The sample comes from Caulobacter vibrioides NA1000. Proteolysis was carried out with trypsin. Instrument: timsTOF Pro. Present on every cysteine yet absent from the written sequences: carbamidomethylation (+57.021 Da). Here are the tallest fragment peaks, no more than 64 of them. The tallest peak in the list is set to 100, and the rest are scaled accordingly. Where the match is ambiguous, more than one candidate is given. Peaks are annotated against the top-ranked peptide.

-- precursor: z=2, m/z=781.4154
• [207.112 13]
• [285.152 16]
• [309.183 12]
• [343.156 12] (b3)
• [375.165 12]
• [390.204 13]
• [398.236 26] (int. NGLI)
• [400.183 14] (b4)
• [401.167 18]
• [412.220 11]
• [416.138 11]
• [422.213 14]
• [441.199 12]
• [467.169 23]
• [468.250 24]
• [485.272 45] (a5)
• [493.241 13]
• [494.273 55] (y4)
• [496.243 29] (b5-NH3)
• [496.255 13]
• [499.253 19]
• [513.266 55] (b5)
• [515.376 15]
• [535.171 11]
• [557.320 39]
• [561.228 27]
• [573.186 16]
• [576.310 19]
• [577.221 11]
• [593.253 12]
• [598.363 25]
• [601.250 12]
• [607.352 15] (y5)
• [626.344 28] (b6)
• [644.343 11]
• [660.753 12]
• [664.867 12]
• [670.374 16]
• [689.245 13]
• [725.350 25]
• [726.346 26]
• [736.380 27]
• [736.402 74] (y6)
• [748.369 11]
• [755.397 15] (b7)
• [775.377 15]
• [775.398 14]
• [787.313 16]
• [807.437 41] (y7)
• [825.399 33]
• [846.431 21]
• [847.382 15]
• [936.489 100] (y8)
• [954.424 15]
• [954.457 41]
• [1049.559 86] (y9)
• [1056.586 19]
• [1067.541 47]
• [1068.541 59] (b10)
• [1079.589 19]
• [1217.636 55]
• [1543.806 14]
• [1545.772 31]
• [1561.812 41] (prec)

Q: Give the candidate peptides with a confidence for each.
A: LDNGLIEAEITFAR (prob. 0.85); alternatively LDNGLLEAEITFAR (prob. 0.10)

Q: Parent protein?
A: Type II secretion pathway protein M (CCNA_00181, A0A0H3C2Y8), residues 142 to 155.